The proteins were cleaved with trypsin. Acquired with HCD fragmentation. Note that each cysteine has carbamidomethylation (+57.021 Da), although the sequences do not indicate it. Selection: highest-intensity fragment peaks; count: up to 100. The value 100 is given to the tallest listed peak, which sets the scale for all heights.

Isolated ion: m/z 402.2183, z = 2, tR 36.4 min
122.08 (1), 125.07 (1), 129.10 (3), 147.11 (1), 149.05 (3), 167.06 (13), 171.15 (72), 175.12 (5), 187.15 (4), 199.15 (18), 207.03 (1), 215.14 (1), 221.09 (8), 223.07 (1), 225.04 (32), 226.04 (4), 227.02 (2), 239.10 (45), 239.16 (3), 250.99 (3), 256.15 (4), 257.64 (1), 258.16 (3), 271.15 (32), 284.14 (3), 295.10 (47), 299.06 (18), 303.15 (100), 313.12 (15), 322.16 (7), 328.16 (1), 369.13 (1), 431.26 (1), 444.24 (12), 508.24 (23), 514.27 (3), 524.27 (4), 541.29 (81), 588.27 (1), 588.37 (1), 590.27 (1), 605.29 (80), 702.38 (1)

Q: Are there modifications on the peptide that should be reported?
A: Yes. To report: oxidation on M5.

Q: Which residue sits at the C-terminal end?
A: That is arginine (R).

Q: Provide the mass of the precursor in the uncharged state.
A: By the relation M = (m/z − 1.00728) × 2, M is 802.422 Da.

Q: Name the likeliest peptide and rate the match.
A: VVPWM(ox)R
Confidence: very likely, 95%

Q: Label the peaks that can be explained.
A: y1 (175.12), y2 (322.16), y3 (508.24), y4 (605.29), y4++ (303.15), b2 (199.15), y2-CH4SO (258.16), y3-CH4SO (444.24), y4-CH4SO (541.29), y4-NH3 (588.27), y4-CH4SO++ (271.15), a2 (171.15), PW-CO internal (256.15), PW internal (284.14)